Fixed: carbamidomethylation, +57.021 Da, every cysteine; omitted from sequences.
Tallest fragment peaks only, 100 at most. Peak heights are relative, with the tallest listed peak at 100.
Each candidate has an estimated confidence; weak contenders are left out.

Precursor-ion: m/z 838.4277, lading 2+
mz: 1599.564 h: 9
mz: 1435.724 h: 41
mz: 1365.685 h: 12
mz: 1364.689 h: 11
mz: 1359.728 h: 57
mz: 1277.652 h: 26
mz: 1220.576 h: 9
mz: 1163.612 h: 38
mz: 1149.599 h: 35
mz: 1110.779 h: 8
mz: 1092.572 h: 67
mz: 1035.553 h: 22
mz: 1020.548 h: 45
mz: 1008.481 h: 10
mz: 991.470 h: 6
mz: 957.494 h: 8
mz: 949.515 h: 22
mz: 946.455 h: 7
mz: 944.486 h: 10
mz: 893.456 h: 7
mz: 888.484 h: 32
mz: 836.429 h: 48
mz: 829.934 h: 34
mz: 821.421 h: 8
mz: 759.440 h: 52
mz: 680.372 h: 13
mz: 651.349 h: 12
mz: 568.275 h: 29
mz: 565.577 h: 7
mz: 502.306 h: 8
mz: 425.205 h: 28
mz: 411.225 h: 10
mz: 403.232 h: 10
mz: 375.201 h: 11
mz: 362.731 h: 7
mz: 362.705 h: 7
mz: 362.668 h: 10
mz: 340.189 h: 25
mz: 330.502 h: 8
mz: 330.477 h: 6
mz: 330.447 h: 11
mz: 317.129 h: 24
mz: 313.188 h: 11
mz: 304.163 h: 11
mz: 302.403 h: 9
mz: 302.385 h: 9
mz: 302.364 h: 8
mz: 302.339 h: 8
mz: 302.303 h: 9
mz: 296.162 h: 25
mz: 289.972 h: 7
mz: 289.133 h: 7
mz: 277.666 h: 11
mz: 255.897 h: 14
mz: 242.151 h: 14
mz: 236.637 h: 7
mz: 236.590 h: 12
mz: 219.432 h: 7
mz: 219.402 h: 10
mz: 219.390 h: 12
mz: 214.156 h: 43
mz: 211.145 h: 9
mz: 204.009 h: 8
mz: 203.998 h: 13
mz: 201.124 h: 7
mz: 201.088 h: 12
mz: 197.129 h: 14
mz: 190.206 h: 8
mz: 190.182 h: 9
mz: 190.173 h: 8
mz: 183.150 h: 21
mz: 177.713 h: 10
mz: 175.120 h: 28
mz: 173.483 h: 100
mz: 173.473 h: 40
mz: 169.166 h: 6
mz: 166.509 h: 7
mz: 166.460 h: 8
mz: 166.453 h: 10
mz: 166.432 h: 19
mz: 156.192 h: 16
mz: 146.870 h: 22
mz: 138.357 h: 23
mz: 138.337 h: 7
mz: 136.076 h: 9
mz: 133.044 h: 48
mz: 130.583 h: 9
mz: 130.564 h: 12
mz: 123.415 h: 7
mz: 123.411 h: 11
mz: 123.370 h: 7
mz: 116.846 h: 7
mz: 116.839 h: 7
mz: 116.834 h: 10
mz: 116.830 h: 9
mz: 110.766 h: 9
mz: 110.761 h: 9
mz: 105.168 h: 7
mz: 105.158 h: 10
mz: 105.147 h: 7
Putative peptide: VGCPLEAINAYLAER (prob. 0.99)
Modifications: only the fixed ones | Formula: C73H118N20O23S | Calculated mass: 1674.8399 Da | Mass error: +0.5 ppm | Share of listed intensity explained: 23% | Bond coverage: 9 of 14 | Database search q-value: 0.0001 | Protein match: histidine kinase (DVU_0737, Q72E42) | Order not shown by the fragments: V1-C3, P4-L5, N9-A10, Y11-L12
Peak assignments: 133.044 imm(C(cam)); 136.076 imm(Y); 175.120 y1; 289.133 a3; 304.163 y2; 317.129 b3; 375.201 y3; 651.349 y5; 680.372 y12^2; 836.429 y7; 949.515 y8; 1008.481 b10-NH3; 1020.548 y9; 1149.599 y10; 1359.728 y12
Apparently also in the isolation window: QIASNAGFEGSIVVER (2+), giving 242.151 b2; 313.188 b3; 403.232 y3; 759.440 y7; 888.484 y8; 1035.553 y9; 1092.572 y10; 1163.612 y11; 1277.652 y12; 1364.689 y13; 1435.724 y14

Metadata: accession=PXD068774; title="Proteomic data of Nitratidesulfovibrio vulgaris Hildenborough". The sample originates from Nitratidesulfovibrio vulgaris str. Hildenborough. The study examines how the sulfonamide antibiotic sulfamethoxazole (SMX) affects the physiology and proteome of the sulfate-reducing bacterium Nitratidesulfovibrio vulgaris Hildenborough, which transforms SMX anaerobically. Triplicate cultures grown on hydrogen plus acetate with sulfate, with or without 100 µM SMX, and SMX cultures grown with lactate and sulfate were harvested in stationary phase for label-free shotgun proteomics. Enzyme: trypsin. Mass spectrometer: Orbitrap Fusion. Fragmentation method: HCD.